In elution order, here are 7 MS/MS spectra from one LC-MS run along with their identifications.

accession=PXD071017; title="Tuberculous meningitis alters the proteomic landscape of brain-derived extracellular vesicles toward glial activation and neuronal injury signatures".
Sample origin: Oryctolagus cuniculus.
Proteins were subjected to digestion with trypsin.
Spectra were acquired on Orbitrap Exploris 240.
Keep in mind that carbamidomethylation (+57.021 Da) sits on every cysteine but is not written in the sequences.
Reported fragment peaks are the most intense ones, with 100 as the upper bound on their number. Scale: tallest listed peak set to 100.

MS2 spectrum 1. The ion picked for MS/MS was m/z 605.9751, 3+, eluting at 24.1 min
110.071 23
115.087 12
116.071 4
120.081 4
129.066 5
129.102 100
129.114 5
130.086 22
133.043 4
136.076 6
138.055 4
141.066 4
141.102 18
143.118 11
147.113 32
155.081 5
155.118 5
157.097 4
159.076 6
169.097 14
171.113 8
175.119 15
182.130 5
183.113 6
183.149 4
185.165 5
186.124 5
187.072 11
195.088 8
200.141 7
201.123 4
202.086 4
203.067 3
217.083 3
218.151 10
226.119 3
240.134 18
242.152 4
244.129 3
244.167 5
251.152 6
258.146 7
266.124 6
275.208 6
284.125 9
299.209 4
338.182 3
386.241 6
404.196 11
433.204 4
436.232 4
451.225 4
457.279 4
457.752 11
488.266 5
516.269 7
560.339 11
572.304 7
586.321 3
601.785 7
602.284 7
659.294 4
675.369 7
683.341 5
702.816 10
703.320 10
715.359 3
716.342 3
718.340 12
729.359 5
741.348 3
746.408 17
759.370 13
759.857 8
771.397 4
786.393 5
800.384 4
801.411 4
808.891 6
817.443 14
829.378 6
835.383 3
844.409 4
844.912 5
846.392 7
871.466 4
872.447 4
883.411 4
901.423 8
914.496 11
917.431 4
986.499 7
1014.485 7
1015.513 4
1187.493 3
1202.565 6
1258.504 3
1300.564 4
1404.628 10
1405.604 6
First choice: KAVLSDSEDEERAPAAK (confident, 99%)
Fragment assignments: y1-H2O at 129.10, R immonium at 129.11, y1-NH3 at 130.09, b3-H2O²⁺ at 141.10, y1 at 147.11, b2-H2O at 182.13, b2-NH3 at 183.11, b2 at 200.14, y2-NH3 at 201.12, y2 at 218.15, internal APA at 240.13, b3 at 299.21, y4 at 386.24, y8²⁺ at 436.23, y5 at 457.28, y11²⁺ at 601.79, b11²⁺ at 602.28, y12²⁺ at 659.29, y13²⁺ at 702.82, y13²⁺ 13C at 703.32, y14²⁺ at 759.37, y15-NH3²⁺ at 800.38, y15²⁺ at 808.89, y16²⁺ at 844.41, y16²⁺ 13C at 844.91, y8 at 871.47, y9 at 986.50, y11 at 1202.57, y12-NH3 at 1300.56, y13 at 1404.63

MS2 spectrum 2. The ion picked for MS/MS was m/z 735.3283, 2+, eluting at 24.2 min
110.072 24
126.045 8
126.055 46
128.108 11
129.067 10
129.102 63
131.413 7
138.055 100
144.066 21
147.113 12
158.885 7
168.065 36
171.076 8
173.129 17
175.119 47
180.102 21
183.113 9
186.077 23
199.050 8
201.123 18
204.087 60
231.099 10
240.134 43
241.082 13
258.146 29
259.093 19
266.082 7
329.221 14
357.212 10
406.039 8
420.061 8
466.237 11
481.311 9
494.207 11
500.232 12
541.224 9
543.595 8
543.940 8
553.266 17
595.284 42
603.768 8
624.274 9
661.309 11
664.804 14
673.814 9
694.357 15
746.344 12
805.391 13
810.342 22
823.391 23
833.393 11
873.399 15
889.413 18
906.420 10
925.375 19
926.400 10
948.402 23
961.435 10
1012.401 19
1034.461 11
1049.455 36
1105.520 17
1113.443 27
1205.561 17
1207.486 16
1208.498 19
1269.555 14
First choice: VTGVTSDSQTGM(+15.99)DR (confident, 99%)
Fragment assignments: a2 at 173.13, y1 at 175.12, b2-H2O at 183.11, b2 at 201.12, b3-H2O at 240.13, b3 at 258.15, a4 at 329.22, b4 at 357.21, y4 at 494.21, y7-CH4SO at 746.34, y7 at 810.34, y8 at 925.38, y9-CH4SO at 948.40, y9 at 1012.40, y10-CH4SO at 1049.46, y10 at 1113.44, y12 at 1269.56

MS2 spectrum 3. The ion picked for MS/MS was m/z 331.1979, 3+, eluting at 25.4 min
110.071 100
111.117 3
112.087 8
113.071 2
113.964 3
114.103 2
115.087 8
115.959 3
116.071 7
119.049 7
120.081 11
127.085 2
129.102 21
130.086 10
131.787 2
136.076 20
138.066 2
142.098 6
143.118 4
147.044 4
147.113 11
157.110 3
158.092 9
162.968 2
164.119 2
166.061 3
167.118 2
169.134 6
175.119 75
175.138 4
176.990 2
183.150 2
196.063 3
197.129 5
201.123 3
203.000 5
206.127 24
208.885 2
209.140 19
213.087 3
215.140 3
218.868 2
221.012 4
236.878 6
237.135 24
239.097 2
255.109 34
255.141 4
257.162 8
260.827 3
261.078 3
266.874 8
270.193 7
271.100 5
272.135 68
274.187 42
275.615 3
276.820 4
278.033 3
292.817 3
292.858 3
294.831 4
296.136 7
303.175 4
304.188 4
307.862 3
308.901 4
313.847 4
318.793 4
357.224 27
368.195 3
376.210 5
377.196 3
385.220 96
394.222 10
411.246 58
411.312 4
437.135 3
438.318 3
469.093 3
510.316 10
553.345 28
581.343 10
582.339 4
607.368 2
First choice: DRLPVHVR (confident, 99%)
Fragment assignments: H immonium at 110.07, R-NH3 immonium at 112.09, y1-H2O at 157.11, y1-NH3 at 158.09, internal PV-CO at 169.13, y1 at 175.12, internal PV at 197.13, y3²⁺ at 206.13, internal VH-CO at 209.14, internal VH at 237.14, b2-NH3 at 255.11, y2-NH3 at 257.16, internal RL at 270.19, b2 at 272.14, y2 at 274.19, y7³⁺ at 292.86, y5²⁺ at 304.19, a3 at 357.22, b3-NH3 at 368.20, b3 at 385.22, y3-NH3 at 394.22, y3 at 411.25, y4 at 510.32, a5 at 553.35, b5 at 581.34, y5 at 607.37

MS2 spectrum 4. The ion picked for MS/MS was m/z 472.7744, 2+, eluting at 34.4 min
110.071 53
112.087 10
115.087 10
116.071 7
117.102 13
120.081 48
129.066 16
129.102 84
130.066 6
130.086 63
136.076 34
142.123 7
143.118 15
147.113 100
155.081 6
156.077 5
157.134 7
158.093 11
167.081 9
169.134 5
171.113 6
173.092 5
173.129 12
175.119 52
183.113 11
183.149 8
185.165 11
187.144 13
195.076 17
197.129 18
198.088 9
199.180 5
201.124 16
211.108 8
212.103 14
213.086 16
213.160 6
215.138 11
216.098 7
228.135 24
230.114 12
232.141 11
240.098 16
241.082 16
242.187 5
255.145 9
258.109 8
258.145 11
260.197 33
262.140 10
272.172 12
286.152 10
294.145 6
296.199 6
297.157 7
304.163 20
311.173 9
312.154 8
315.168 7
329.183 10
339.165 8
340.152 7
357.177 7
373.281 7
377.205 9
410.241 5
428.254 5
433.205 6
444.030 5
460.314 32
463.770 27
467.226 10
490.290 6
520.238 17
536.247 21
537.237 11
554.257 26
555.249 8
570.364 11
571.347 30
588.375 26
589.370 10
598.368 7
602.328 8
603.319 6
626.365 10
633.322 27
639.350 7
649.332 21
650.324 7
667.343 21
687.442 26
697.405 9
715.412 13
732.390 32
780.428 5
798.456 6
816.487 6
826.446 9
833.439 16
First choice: QEVQSLIK (confident, 99%)
Fragment assignments: y1-H2O at 129.10, y1-NH3 at 130.09, y1 at 147.11, a2 at 230.11, b2-H2O at 240.10, b2-NH3 at 241.08, y2-H2O at 242.19, b2 at 258.11, y2 at 260.20, internal VQS-H2O at 297.16, internal VQS at 315.17, a3 at 329.18, b3-H2O at 339.17, b3-NH3 at 340.15, b3 at 357.18, y3 at 373.28, internal VQSL at 428.25, y4 at 460.31, precursor-H2O²⁺ at 463.77, b4-H2O at 467.23, b5-H2O at 554.26, y5-H2O at 570.36, y5-NH3 at 571.35, y5 at 588.38, b6-H2O at 667.34, y6 at 687.44, b7-H2O at 780.43, y7 at 816.49

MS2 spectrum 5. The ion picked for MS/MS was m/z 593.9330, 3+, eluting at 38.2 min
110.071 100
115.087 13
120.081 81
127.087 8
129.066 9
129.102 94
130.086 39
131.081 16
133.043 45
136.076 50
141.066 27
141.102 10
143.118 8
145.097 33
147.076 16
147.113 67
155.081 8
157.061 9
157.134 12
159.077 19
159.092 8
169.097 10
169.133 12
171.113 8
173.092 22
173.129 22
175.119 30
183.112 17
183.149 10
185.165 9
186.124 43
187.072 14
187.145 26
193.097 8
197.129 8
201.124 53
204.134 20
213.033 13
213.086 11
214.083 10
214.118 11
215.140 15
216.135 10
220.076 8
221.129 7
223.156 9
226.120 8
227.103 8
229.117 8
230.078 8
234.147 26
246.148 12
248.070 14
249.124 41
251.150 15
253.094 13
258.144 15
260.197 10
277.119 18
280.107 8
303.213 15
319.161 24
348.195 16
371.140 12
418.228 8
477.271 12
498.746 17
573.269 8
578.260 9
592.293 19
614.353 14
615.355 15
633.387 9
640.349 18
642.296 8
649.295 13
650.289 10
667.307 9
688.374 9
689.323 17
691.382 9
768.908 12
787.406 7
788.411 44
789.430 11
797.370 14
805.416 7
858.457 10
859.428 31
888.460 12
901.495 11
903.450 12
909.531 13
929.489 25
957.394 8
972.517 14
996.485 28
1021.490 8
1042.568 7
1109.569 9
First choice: ADNFEYHDPVDGSVSK (fairly confident, 90%)
Fragment assignments: H immonium at 110.07, F immonium at 120.08, y1-H2O at 129.10, y1-NH3 at 130.09, Y immonium at 136.08, y1 at 147.11, a2 at 159.08, b2 at 187.07, y2-H2O at 216.14, y2 at 234.15, y5 at 477.27, y6 at 592.29, y8 at 788.41, y14²⁺ at 797.37, y9 at 903.45

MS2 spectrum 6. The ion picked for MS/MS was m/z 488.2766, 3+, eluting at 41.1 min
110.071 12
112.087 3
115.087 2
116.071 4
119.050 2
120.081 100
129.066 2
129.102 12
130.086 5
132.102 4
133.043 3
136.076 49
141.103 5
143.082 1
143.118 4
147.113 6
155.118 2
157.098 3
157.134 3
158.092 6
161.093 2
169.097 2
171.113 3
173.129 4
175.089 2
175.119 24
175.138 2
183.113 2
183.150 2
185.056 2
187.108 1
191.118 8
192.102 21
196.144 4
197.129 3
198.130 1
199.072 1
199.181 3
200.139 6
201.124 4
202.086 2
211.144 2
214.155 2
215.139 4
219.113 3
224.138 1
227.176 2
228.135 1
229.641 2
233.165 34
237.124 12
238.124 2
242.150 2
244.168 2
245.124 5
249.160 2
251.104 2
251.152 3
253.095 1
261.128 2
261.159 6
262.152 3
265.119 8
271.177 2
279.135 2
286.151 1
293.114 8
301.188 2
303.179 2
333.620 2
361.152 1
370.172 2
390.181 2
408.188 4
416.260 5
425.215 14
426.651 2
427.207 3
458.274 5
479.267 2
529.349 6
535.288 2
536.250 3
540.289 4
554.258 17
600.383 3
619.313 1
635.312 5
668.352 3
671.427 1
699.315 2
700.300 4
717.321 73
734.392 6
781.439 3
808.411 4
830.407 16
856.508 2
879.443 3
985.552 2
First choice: NILHEGQAAILQR (fairly confident, 90%)
Fragment assignments: H immonium at 110.07, R-NH3 immonium at 112.09, y1-NH3 at 158.09, y1 at 175.12, a2 at 200.14, b2 at 228.14, y2-NH3 at 286.15, y2 at 303.18, y3 at 416.26, y4 at 529.35, y5 at 600.38, y6 at 671.43, y8 at 856.51, y9 at 985.55
Another precursor seems to contribute: FLYEYSR [z=2] - b2 at 261.16, y2 at 262.15, y3 at 425.22, y4 at 554.26, y5 at 717.32, y6 at 830.41

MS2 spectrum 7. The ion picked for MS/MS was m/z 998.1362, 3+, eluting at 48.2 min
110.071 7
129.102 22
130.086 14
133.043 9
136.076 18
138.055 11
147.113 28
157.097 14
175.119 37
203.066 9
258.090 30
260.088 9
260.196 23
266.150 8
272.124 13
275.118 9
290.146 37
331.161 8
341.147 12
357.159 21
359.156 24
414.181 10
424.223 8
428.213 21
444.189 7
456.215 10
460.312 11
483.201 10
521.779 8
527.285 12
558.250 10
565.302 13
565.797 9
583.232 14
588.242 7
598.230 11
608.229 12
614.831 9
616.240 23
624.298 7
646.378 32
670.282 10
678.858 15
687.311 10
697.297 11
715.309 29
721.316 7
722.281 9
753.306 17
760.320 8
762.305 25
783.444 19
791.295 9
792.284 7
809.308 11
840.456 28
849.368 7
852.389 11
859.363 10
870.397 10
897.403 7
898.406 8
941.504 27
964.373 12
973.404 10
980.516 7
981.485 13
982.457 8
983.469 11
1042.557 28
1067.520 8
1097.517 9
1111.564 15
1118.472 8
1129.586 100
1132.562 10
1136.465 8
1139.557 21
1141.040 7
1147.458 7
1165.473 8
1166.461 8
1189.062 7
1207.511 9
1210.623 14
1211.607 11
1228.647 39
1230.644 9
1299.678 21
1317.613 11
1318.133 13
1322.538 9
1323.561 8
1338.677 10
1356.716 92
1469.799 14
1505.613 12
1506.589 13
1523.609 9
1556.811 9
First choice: VGDSPCVGSGGYADNSIGAVSTTGHGESILK (confident, 99%)
Fragment assignments: H immonium at 110.07, a2 at 129.10, y1-NH3 at 130.09, C(cam) immonium at 133.04, Y immonium at 136.08, y1 at 147.11, b2 at 157.10, internal DS at 203.07, internal PC at 258.09, internal GDS at 260.09, y2 at 260.20, b3 at 272.12, a4 at 331.16, b4-H2O at 341.15, internal PCV at 357.16, b4 at 359.16, internal PCVG at 414.18, a5 at 428.21, internal SPCV at 444.19, b5 at 456.22, y4 at 460.31, y10²⁺ at 521.78, y11²⁺ at 565.30, a6 at 588.24, b6-H2O at 598.23, y12²⁺ at 614.83, b6 at 616.24, y6 at 646.38, y14²⁺ at 678.86, a7 at 687.31, b7-H2O at 697.30, b7 at 715.31, y7 at 783.44, y8 at 840.46, b9 at 859.36, y9 at 941.50, b11 at 973.40, y10 at 1042.56, y22²⁺ at 1067.52, y11-H2O at 1111.56, b12-H2O at 1118.47, y11 at 1129.59, b12 at 1136.47, y24²⁺ at 1139.56, b13 at 1207.51, y12 at 1228.65, y13 at 1299.68, y27²⁺ at 1317.61, b14 at 1322.54, y14 at 1356.72, y15 at 1469.80, b16-H2O at 1505.61, b16-NH3 at 1506.59, b16 at 1523.61, y16 at 1556.81